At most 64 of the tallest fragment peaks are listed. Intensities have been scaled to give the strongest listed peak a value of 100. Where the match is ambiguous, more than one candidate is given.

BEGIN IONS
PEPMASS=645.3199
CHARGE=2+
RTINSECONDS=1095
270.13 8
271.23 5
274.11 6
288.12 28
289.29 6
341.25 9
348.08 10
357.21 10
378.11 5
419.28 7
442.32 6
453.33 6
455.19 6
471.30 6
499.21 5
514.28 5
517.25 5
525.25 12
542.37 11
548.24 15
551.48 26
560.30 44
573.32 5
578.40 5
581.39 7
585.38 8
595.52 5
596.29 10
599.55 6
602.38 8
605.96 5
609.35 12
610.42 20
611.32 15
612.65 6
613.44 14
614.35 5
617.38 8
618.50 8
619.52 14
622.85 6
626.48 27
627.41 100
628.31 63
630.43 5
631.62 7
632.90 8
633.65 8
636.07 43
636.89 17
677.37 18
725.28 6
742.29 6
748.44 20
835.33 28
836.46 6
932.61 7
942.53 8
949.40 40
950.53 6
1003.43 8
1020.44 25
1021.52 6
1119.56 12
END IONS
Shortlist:
1. AVVANSAEEANSK, 99%
Modifications: none; Calculated mass: 1288.6259 Da; Backbone bonds with an ion: 9 of 12; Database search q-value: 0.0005
Marked peaks: b3 = 270.13 | b4 = 341.25 | y3 = 348.08 | y4 = 419.28 | b5 = 455.19 | a6 = 514.28 | b6-17 = 525.25 | b6 = 542.37 | y5 = 548.24 | y11-18^2 = 551.48 | y11^2 = 560.30 | a7 = 585.38 | b7-17 = 596.29 | b7 = 613.44 | b7 isotope = 614.35 | precursor-18^2 = 636.07 | y6 = 677.37 | b8-17 = 725.28 | b8 = 742.29 | y7 = 748.44 | y8 = 835.33 | y8 isotope = 836.46 | b10 = 942.53 | y9 = 949.40 | y9 isotope = 950.53 | y10-17 = 1003.43 | y10 = 1020.44 | y10 isotope = 1021.52 | y11 = 1119.56

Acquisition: Digested with trypsin. The fragmentation method was CID, and the measurements were made on LTQ Orbitrap Velos. The fragment scans are low resolution (about ±0.5 m/z).